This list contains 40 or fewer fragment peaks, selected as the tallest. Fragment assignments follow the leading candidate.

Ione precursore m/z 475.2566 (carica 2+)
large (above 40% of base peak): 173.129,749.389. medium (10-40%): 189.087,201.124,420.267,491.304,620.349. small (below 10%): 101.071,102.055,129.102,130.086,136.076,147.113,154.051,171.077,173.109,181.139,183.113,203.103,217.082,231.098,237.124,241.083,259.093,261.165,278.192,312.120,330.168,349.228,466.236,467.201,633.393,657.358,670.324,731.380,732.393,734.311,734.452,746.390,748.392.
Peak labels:
- 102.055: immonium E
- 173.129: a_2
- 181.139: y_1
- 183.113: b_2-18
- 201.124: b_2
- 231.098: int(EE-28)
- 241.083: int(EE-18)
- 259.093: int(EE)
- 261.165: y_2-17
- 278.192: y_2
- 330.168: b_3
- 349.228: y_3
- 420.267: y_4
- 491.304: y_5
- 620.349: y_6
- 731.380: y_7-18
- 749.389: y_7
ID: TVEEAAAPR[Label:13C(6)], 99%
Calculated monoisotopic mass: 948.4972 Da | Explained intensity: 76% | Cleavages seen: 7 of 8 | Protein match: Calcium/calmodulin-dependent protein kinase type IV (CAMK4, Q16566) | Location: 443-451 | Species: Homo sapiens | Neutral mass: 948.499 Da | Stretches of unproven order: T1-V2

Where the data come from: The biological material was derived from Homo sapiens. Conditions of this sample: strain: HAP1; material: cells; dose: 5 µM; time: 4 hours; extract: diGly (ubiquitin remnant) peptide enrichment. Enzyme used for proteolysis: trypsin. The instrument in this experiment was Q Exactive Plus; ions were fragmented by HCD.